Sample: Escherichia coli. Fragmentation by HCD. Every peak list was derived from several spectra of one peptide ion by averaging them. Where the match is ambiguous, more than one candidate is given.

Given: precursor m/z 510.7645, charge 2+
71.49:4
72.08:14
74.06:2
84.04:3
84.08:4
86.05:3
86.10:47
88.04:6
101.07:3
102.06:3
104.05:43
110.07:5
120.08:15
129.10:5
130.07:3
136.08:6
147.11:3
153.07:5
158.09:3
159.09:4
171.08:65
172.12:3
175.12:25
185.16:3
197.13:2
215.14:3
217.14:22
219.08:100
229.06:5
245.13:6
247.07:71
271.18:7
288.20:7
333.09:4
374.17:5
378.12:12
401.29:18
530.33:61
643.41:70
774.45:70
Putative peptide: DMMIEILR
Confidence in the match: 99%
Calculated monoisotopic mass: 1019.5144 Da
Matched intensity: 79%
Order not shown by the fragments: D1-M2
Marked peaks:
175.12	y1
288.20	y2
401.29	y3
530.33	y4
643.41	y5
774.45	y6
247.07	b2
378.12	b3
158.09	y1-NH3
271.18	y2-NH3
229.06	b2-H2O
88.04	a1
219.08	a2
217.14	int MI-CO
245.13	int MI
374.17	int MIE
84.04	E-H2O immonium
86.10	L/I immonium
102.06	E immonium
104.05	M immonium